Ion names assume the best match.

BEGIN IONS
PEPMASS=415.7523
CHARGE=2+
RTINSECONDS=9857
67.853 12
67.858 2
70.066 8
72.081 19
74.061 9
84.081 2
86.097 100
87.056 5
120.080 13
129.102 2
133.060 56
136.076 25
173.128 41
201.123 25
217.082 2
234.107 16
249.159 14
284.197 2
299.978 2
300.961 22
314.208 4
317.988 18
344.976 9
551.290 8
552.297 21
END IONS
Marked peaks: y1 +N (133.060), y2 +T (234.107), b2 +SL (201.123), b3 +L (314.208), y2-NH3 (217.082), a2 (173.128), int. LVA (284.197), imm V (72.081), imm T (74.061), imm L/I (86.097), imm N (87.056)
ID: SLLVALTN
Estimated confidence: probable
Chemical formula: C37H67N9O12
Calculated mass: 829.4909 Da
Precursor mass error: -1.0 ppm
Share of listed intensity explained: 64%
Protein's organism: Pseudomonas putida
Residues the ladder does not order: S1-L2, V4-L6

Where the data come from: Derived from Pseudomonas putida KT2440. Sample conditions: strain: PaW85 (KT2440 isogenic); material: whole cells; genotype: rluA deletion; medium: M9 glucose + casamino acids; time: mid-log phase. The digesting enzyme was trypsin. Instrument used: LTQ Orbitrap XL.